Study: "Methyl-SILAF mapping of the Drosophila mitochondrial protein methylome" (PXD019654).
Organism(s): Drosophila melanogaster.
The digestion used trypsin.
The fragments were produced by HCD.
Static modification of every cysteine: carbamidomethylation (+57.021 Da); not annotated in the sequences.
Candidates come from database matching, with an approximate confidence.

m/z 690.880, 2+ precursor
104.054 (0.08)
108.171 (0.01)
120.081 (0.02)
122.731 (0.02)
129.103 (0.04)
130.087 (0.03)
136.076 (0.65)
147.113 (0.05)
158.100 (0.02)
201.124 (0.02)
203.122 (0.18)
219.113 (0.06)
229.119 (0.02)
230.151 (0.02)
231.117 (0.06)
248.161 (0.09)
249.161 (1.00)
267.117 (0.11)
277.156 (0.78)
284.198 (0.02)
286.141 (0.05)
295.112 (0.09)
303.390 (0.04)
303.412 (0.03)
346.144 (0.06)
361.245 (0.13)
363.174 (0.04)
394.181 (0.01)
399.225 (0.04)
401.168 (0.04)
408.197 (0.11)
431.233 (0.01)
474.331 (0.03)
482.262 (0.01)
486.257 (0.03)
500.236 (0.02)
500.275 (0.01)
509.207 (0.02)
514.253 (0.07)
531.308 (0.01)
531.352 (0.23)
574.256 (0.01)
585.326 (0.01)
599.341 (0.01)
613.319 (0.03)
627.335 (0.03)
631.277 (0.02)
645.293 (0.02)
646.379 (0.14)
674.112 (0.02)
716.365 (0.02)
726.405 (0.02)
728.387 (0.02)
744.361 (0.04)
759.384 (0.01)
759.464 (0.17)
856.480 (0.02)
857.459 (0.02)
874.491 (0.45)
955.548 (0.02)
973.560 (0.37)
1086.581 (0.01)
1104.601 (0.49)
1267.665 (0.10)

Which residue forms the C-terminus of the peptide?
K, lysine.

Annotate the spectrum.
147.113: y(1) +K | 248.161: y(2) +T | 361.245: y(3) +L | 474.331: y(4) +L | 531.352: y(5) +G | 646.379: y(6) +D | 759.464: y(7) +I | 874.491: y(8) +D | 973.560: y(9) +V | 1104.601: y(10) +M | 1267.665: y(11) +Y | 277.156: b(2) +IY | 408.197: b(3) +M | 129.103: y(1)-H2O | 130.087: y(1)-NH3 | 230.151: y(2)-H2O | 856.480: y(8)-H2O | 857.459: y(8)-NH3 | 955.548: y(9)-H2O | 1086.581: y(10)-H2O | 249.161: a(2) | 201.124: internal DI-CO | 203.122: internal MV-CO | 229.119: internal DI | 231.117: internal MV | 267.117: internal YM-CO | 284.198: internal GLL | 286.141: internal IDG | 295.112: internal YM | 346.144: internal MVD | 394.181: internal YMV | 399.225: internal IDGL | 401.168: internal DIDG | 509.207: internal YMVD | 104.054: M immonium | 136.076: Y immonium

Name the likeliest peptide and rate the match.
IYMVDIDGLLTK (99%)

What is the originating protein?
Malic enzyme (Men-b, E1JIZ4), residues 369 to 380.

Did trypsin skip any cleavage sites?
None present.

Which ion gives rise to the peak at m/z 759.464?
The signal at m/z 759.464 corresponds to y(7), namely the last 7 residues (IDGLLTK), charge 1+.